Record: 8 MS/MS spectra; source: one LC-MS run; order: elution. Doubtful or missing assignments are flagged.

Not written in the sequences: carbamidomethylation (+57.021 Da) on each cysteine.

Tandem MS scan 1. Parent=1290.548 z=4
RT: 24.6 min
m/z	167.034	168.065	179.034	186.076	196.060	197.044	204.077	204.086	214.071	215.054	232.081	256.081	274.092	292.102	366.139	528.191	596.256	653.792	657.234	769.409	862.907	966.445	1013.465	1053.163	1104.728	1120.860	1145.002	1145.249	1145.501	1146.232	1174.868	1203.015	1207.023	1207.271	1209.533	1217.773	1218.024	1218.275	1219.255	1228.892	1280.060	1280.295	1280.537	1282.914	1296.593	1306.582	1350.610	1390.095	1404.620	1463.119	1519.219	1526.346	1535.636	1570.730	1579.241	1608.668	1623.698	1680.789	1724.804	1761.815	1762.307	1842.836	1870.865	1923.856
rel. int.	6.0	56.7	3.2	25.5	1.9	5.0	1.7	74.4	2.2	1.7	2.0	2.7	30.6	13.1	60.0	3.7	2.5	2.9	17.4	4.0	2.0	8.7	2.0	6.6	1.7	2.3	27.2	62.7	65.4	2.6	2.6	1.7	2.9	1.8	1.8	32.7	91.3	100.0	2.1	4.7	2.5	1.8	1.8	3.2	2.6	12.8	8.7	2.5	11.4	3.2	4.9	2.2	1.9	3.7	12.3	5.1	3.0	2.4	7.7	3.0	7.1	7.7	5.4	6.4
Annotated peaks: {"y4": 596.256, "y7 +LQE": 966.445, "y10 +GAD": 1209.533, "y11 +P": 1306.582, "y11++": 653.792, "b6": 769.409, "oxonium HexNAc-2H2O": 168.065, "oxonium HexNAc-H2O": 186.076, "oxonium HexNAc": 204.086, "oxonium NeuAc-H2O": 274.092, "oxonium NeuAc": 292.102, "oxonium HexHexNAc": 366.139, "oxonium Hex2HexNAc": 528.191, "oxonium HexHexNAcNeuAc": 657.234, "Y1+++": 1053.163, "Y2+++": 1120.860, "Y3+++": 1174.868, "Y4+++": 1228.892, "Y5+++": 1282.914, "Y1++": 1579.241, "Y2++": 1680.789, "Y3++": 1761.815, "Y4++": 1842.836, "Y5++": 1923.856, "Y3++ isotope": 1762.307}
Best match: SRYPHKPEINSTTHPGADLQENFCR with an N-glycan of composition HexNAc4Hex5NeuAc2 (+2204.772 Da) (unlocalised)
Confidence: probable
Lower-ranked matches: none

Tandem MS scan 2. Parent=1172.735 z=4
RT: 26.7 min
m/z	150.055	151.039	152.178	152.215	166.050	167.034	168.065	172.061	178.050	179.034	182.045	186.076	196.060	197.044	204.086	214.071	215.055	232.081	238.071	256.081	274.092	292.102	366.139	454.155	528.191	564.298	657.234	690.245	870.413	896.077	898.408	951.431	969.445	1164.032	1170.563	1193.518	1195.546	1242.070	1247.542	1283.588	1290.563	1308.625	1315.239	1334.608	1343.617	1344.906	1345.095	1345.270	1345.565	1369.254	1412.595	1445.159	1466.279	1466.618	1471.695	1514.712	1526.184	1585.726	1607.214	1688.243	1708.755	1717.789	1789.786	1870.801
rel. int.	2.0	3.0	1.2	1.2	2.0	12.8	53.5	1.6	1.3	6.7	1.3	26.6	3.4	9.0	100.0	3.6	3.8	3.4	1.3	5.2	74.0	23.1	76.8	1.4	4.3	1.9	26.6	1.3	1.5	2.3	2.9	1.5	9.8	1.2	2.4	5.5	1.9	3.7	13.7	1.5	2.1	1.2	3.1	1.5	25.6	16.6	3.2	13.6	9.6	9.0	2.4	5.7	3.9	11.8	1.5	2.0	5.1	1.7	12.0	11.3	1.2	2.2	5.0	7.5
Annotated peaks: {"y5": 564.298, "y13": 1514.712, "b7": 898.408, "b8 +A": 969.445, "b10 +PE": 1195.546, "b11 +L": 1308.625, "b12 +Y": 1471.695, "b13 +N": 1585.726, "b8-H2O": 951.431, "a7": 870.413, "oxonium HexNAc-2H2O": 168.065, "oxonium HexNAc-H2O": 186.076, "oxonium HexNAc": 204.086, "oxonium NeuAc-H2O": 274.092, "oxonium NeuAc": 292.102, "oxonium HexHexNAc": 366.139, "oxonium Hex2HexNAc": 528.191, "oxonium HexHexNAcNeuAc": 657.234, "Y1+++": 896.077, "Y0++": 1242.070, "Y1++": 1343.617, "Y2++": 1445.159, "Y3++": 1526.184, "Y4++": 1607.214, "Y5++": 1688.243}
Best match: KEHETCLAPELYNGN(HexNAc4Hex5NeuAc2)YSTTQK
Confidence: probable
Lower-ranked matches: none
PTMs: an N-glycan of composition HexNAc4Hex5NeuAc2 on N15; Calculated monoisotopic mass: 4686.9159 Da; Stretches of unproven order: K1-L7, P9-E10, G14-Y16, S17-K21

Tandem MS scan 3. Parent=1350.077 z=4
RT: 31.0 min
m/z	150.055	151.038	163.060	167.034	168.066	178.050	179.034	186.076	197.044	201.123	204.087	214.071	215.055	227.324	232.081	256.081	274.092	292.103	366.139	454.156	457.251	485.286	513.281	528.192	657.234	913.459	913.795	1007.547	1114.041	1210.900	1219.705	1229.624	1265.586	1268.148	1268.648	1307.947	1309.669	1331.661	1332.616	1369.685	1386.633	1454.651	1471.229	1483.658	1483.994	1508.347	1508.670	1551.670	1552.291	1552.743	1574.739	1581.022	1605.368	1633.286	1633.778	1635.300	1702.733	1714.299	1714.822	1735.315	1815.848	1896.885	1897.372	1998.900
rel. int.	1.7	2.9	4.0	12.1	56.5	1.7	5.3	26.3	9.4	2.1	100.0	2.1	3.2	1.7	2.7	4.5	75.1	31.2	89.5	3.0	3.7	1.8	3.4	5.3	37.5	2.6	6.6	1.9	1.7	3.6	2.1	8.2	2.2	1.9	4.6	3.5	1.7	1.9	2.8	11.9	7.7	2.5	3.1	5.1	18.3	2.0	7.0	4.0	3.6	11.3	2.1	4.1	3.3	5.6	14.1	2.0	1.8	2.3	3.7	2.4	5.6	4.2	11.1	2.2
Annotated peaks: none
Best match: no peptide assigned

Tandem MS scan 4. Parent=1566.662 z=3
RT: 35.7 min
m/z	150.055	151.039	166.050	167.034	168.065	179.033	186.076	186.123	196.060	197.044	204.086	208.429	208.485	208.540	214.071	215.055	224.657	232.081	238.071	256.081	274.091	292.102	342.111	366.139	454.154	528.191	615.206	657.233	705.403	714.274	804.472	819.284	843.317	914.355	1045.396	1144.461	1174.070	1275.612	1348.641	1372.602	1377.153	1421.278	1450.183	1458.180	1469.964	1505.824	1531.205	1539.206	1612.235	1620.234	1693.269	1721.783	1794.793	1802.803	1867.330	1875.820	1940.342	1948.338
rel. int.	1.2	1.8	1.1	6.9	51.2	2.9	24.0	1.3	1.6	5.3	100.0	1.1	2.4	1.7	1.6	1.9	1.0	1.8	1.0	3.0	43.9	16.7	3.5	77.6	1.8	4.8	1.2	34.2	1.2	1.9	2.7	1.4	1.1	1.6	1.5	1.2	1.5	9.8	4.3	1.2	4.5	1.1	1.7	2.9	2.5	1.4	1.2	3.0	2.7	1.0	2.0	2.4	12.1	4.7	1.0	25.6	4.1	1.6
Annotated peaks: {"y2 +CY": 342.111, "y5 +DGT": 615.206, "y6 +V": 714.274, "y7 +E": 843.317, "y8 +A": 914.355, "y9 +M": 1045.396, "y10 +V": 1144.461, "b7": 705.403, "b8 +V": 804.472, "oxonium HexNAc-2H2O": 168.065, "oxonium HexNAc-H2O": 186.076, "oxonium HexNAc": 204.086, "oxonium NeuAc-H2O": 274.091, "oxonium NeuAc": 292.102, "oxonium HexHexNAc": 366.139, "oxonium Hex2HexNAc": 528.191, "oxonium HexHexNAcNeuAc": 657.233, "Y0++": 1174.070, "Y1++": 1275.612, "Y1+Fuc++": 1348.641, "Y2++": 1377.153, "Y2+Fuc++": 1450.183, "Y3++": 1458.180, "Y4++": 1539.206, "Y5++": 1620.234, "int(GK)": 186.123}
Best match: LAGKPTHVN(HexNAc4Hex5Fuc1NeuAc2)VSVVMAEVDGTCY
Confidence: probable
Lower-ranked matches: none
PTMs: an N-glycan of composition HexNAc4Hex5Fuc1NeuAc2 on N9; Calculated monoisotopic mass: 4696.9652 Da; Stretches of unproven order: L1-H7, N9-V12, D18-T20, C21-Y22

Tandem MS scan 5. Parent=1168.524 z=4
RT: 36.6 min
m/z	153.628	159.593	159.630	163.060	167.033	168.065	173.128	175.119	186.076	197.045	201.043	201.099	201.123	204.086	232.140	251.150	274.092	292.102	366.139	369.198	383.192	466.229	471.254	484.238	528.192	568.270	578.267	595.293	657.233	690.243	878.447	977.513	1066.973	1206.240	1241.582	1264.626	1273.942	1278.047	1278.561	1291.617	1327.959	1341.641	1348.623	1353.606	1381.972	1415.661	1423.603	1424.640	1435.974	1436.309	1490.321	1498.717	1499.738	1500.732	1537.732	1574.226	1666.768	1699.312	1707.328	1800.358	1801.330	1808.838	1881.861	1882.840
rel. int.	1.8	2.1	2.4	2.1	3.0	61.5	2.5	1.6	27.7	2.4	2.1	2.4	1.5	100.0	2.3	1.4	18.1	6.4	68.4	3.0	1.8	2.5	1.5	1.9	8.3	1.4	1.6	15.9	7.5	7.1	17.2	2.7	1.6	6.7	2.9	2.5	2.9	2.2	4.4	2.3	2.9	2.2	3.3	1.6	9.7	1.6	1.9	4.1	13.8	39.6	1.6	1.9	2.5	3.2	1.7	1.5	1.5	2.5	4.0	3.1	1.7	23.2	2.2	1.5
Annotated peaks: {"y1 +R": 175.119, "y2 +G": 232.140, "y3 +H": 369.198, "y5 +PE": 595.293, "y8 +PSV": 878.447, "y9 +V": 977.513, "y12 +GTE": 1264.626, "y14 +LC": 1537.732, "y15 +E": 1666.768, "y17 +SQ": 1881.861, "y23++": 1241.582, "y25++ +TV": 1341.641, "b2 +SL": 201.123, "b5 +GNV": 471.254, "y5-NH3": 578.267, "b6-NH3": 568.270, "a2": 173.128, "oxonium HexNAc-2H2O": 168.065, "oxonium HexNAc-H2O": 186.076, "oxonium HexNAc": 204.086, "oxonium HexHexNAc": 366.139, "oxonium Hex2HexNAc": 528.192, "Y1+++": 1206.240, "Y2+++": 1273.942, "Y3+++": 1327.959, "Y4+++": 1381.972, "Y5+++": 1435.974, "Y0++": 1707.328, "Y1++": 1808.838, "Y5+++ isotope": 1436.309}
Best match: SLGNVNFTVSAEALESQELCGTEVPSVPEHGR carrying about 1257 Da of N-glycan of unsettled composition
Confidence: probable
Lower-ranked matches: none

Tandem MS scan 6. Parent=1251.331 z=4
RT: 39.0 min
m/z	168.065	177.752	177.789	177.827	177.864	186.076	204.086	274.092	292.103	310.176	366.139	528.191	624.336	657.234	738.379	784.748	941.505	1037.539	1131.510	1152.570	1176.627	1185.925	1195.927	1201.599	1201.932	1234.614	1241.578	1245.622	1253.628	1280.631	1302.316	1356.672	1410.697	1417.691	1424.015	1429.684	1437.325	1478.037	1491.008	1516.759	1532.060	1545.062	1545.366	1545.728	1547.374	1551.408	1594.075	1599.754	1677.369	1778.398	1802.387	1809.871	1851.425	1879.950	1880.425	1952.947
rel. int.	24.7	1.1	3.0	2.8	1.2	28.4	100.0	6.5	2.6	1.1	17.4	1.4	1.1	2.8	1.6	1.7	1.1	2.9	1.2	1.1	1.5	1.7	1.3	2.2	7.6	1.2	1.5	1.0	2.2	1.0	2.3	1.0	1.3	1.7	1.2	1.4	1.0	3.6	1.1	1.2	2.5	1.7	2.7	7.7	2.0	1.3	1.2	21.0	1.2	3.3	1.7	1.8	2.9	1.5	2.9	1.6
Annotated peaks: {"y2 +YK": 310.176, "y5 +GKE": 624.336, "y6 +N": 738.379, "y8 +WL": 1037.539, "y9 +D": 1152.570, "y10 +Q": 1280.631, "y11 +H": 1417.691, "y12 +V": 1516.759, "b23-NH3++": 1356.672, "oxonium HexNAc-2H2O": 168.065, "oxonium HexNAc-H2O": 186.076, "oxonium HexNAc": 204.086, "oxonium HexHexNAc": 366.139, "oxonium Hex2HexNAc": 528.191, "Y1+++": 1185.925, "Y1+Fuc+++": 1234.614, "Y2+++": 1253.628, "Y2+Fuc+++": 1302.316, "Y1++": 1778.398, "Y1+Fuc++": 1851.425, "Y2++": 1879.950, "Y2+Fuc++": 1952.947}
Best match: EEQFNSTFRVVSVLTVVHQDWLNGKEYK carrying about 1648 Da of N-glycan of unsettled composition, taking the precursor as the M+2 isotope peak
Confidence: probable
Lower-ranked matches: none

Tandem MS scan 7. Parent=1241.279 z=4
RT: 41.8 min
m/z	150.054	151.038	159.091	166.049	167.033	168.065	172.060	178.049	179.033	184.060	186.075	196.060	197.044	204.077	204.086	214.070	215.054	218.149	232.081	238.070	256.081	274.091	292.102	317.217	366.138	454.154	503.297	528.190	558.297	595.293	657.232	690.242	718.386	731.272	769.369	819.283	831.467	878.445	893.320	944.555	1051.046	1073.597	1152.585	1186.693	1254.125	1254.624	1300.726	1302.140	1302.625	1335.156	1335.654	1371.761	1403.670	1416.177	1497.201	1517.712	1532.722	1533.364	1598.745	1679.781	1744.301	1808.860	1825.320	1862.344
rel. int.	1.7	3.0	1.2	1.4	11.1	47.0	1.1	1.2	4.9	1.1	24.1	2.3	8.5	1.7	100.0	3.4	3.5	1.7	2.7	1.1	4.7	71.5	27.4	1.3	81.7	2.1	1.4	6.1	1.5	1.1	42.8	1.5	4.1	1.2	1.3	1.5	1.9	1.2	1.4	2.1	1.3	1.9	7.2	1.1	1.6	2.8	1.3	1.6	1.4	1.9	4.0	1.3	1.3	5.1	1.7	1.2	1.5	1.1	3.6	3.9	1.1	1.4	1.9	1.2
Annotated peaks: {"y2 +AK": 218.149, "y3 +V": 317.217, "y4 +W": 503.297, "y6 +NT": 718.386, "y7 +I": 831.467, "y8 +L": 944.555, "y9 +E": 1073.597, "y11 +NL": 1300.726, "y12 +A": 1371.761, "oxonium HexNAc-2H2O": 168.065, "oxonium HexNAc-H2O": 186.075, "oxonium HexNAc": 204.086, "oxonium NeuAc-H2O": 274.091, "oxonium NeuAc": 292.102, "oxonium HexHexNAc": 366.138, "oxonium Hex2HexNAc": 528.190, "oxonium HexHexNAcNeuAc": 657.232, "Y0++": 1051.046, "Y1++": 1152.585, "Y2++": 1254.125, "Y3++": 1335.156, "Y4++": 1416.177, "Y5++": 1497.201, "immonium W": 159.091, "Y2++ isotope": 1254.624, "Y3++ isotope": 1335.654}
Best match: VLSN(HexNAc5Hex6NeuAc3)NSDANLELINTWVAK
Confidence: probable
Lower-ranked matches: none
PTMs: an N-glycan of composition HexNAc5Hex6NeuAc3 on N4; Calculated monoisotopic mass: 4961.0852 Da; Stretches of unproven order: V1-D7, N9-L10, N14-T15, A18-K19

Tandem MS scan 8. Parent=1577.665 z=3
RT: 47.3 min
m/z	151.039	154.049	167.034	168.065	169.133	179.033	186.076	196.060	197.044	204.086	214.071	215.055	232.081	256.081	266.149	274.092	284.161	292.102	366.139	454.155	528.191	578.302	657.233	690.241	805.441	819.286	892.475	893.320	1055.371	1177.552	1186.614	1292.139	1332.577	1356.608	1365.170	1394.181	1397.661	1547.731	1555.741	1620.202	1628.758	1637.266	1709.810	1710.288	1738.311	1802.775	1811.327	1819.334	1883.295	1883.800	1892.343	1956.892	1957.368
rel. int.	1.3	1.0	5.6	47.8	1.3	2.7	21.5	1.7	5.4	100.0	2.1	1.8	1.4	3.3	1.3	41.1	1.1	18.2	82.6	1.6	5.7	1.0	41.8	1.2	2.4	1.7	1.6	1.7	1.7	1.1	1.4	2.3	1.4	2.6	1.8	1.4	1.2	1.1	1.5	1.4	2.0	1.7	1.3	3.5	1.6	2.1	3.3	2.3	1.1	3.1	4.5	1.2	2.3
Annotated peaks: none
Best match: no reliable match

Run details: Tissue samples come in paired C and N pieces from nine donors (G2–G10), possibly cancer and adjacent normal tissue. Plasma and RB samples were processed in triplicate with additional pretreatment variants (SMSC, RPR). Proteins digested either in solution (ISD) or by protein aggregation capture (PAC); optional plasma pretreatments coded SMSC and RPR; LC-MS/MS proteomics. The sample: material: plasma. Proteolytic enzyme: trypsin. The fragments were produced by HCD.